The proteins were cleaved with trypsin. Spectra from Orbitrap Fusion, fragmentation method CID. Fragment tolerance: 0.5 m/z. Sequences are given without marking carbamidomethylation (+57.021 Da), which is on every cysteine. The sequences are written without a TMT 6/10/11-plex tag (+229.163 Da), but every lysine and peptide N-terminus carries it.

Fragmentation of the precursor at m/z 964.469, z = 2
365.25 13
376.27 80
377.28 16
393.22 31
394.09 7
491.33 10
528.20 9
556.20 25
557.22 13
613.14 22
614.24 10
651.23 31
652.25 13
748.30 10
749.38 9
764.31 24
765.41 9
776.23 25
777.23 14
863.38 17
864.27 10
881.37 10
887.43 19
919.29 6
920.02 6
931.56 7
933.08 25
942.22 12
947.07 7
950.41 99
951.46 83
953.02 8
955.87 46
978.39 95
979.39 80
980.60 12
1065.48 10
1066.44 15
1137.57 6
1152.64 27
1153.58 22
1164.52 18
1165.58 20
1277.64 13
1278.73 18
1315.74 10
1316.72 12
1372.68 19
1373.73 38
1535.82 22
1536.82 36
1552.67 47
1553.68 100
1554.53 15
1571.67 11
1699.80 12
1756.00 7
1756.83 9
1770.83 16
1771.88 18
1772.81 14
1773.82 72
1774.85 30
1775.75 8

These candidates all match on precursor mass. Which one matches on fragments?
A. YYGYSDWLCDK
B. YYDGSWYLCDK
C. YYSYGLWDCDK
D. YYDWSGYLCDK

A; YYGYSDWLCDK.

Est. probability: 0.99
Fragment matches:
* 365.25 = a1
* 376.27 = y1
* 377.28 = y1 isotope
* 393.22 = b1
* 394.09 = b1 isotope
* 491.33 = y2
* 528.20 = a2
* 556.20 = b2
* 613.14 = b3
* 614.24 = b3 isotope
* 651.23 = y3
* 652.25 = y3 isotope
* 748.30 = a4
* 764.31 = y4
* 765.41 = y4 isotope
* 776.23 = b4
* 777.23 = b4 isotope
* 863.38 = b5
* 864.27 = b5 isotope
* 950.41 = y5
* 955.87 = prec-H2O++
* 978.39 = b6
* 1065.48 = y6
* 1152.64 = y7
* 1153.58 = y7 isotope
* 1164.52 = b7
* 1277.64 = b8
* 1315.74 = y8
* 1372.68 = y9
* 1535.82 = y10
* 1552.67 = b10